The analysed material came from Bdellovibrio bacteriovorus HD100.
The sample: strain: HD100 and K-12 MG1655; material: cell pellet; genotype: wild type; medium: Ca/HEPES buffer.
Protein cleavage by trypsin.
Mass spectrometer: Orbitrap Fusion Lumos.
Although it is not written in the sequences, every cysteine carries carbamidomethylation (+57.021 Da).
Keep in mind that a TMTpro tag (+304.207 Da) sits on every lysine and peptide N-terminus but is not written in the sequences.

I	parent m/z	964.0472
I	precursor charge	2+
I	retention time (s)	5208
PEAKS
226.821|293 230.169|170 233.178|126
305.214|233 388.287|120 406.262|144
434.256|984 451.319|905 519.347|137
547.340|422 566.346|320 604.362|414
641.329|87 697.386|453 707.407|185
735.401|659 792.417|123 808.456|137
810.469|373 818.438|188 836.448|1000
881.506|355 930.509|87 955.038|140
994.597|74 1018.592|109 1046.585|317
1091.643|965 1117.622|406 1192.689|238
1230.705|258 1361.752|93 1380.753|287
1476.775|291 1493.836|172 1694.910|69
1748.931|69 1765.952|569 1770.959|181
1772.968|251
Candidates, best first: {"EIGMTPLALMDK": "99%"}
Modifications: only the fixed ones; Elemental formula: C73[13C]14H149N15[15N]4O24S2; Calculated monoisotopic mass: 1926.0815 Da; Backbone bonds with an ion: 11 of 11; From protein: Translation initiation factor IF-2 (infB, Q6MMS6); Residues: 12-23; Stretches of unproven order: none
Annotated peaks:
  451.319 y1
  566.346 y2
  697.386 y3
  810.469 y4
  881.506 y5
  994.597 y6
  1091.643 y7
  1192.689 y8
  1380.753 y10
  1493.836 y11
  434.256 b1
  547.340 b2
  604.362 b3
  735.401 b4
  836.448 b5
  1046.585 b7
  1117.622 b8
  1230.705 b9
  1361.752 b10
  1476.775 b11
  818.438 b5-H2O
  406.262 a1
  519.347 a2
  707.407 a4
  808.456 a5
  1018.592 a7
  955.038 parent-H2O++
  641.329 internal PLALMD
  305.214 whole tag